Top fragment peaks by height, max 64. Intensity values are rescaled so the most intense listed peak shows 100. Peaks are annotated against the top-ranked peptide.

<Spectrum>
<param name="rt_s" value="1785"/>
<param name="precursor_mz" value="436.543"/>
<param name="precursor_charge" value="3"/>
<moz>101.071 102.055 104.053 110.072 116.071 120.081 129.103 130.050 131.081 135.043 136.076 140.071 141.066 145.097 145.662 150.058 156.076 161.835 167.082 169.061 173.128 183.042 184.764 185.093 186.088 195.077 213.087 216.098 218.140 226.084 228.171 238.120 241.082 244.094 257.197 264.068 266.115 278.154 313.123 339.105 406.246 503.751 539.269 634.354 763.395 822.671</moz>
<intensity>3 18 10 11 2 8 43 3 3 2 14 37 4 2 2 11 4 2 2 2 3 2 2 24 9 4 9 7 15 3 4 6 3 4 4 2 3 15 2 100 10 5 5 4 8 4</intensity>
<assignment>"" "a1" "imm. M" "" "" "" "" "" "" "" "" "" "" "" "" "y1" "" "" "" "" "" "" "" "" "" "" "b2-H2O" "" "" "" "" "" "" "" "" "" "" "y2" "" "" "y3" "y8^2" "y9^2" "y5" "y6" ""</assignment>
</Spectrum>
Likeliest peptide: ETANEEEVKKM (very high, 99%)
PTMs: none
Formula: C53H90N14O22S
Explained intensity: 21%
Bond coverage: 7 of 10
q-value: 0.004
Measured neutral mass: 1306.607 Da
Order not fixed by the main ion series: E1-T2, N4-E5, E7-V8

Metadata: Sample: Homo sapiens. Sample conditions: extract: MHC class I immunoprecipitated peptides. No digest: the peptides were measured without adding a protease. Instrument of acquisition: orbitrap.